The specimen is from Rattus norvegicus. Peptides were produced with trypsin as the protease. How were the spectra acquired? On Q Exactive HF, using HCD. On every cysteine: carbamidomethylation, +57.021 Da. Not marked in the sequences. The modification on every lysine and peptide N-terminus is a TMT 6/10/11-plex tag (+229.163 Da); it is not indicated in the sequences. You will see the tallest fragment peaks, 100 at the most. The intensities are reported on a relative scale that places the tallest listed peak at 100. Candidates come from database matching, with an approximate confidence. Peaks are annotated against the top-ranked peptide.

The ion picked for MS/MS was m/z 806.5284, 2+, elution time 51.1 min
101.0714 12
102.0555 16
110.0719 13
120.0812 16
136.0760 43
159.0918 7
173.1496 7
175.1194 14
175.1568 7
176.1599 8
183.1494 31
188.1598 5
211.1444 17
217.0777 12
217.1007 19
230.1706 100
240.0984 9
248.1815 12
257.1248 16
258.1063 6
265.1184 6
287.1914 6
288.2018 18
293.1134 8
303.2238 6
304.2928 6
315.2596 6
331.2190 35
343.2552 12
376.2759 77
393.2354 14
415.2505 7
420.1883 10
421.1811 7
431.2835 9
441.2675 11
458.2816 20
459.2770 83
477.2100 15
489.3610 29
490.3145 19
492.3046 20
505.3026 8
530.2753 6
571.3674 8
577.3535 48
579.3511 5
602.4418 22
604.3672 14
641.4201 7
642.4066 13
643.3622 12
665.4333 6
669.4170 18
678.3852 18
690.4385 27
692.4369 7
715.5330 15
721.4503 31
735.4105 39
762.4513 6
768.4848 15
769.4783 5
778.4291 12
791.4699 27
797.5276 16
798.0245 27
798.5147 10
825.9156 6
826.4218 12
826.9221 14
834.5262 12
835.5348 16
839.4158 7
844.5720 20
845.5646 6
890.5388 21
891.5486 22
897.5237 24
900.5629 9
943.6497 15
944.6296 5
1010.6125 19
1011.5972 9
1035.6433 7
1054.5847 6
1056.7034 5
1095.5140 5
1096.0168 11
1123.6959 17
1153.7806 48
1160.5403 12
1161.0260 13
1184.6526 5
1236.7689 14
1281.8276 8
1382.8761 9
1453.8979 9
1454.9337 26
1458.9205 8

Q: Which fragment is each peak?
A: 101.0714 = imm(Q), 102.0555 = imm(E), 230.1706 = intact tag, 303.2238 = a1, 331.2190 = b1, 376.2759 = y1, 431.2835 = a2, 441.2675 = b2-H2O, 459.2770 = b2, 489.3610 = y2, 602.4418 = y3, 641.4201 = y9^2, 669.4170 = b4, 715.5330 = y4, 768.4848 = b5, 797.5276 = precursor-H2O^2, 798.0245 = precursor-NH3^2, 844.5720 = y5, 897.5237 = b6, 943.6497 = y6, 1010.6125 = b7, 1123.6959 = b8, 1153.7806 = y8, 1236.7689 = b9, 1281.8276 = y9

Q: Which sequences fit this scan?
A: {"TQPIVEILLK": 0.99}

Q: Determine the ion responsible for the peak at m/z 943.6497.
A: m/z 943.6497 is y6: the last 6 residues (VEILLK), charge 1+.

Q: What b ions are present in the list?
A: b1, b2, b4, b5, b6, b7, b8 and b9.

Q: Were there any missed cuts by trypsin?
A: Missed cleavages: none.

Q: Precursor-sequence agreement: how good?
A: Since the calculated m/z is 806.5261, the error works out to +2.8 ppm.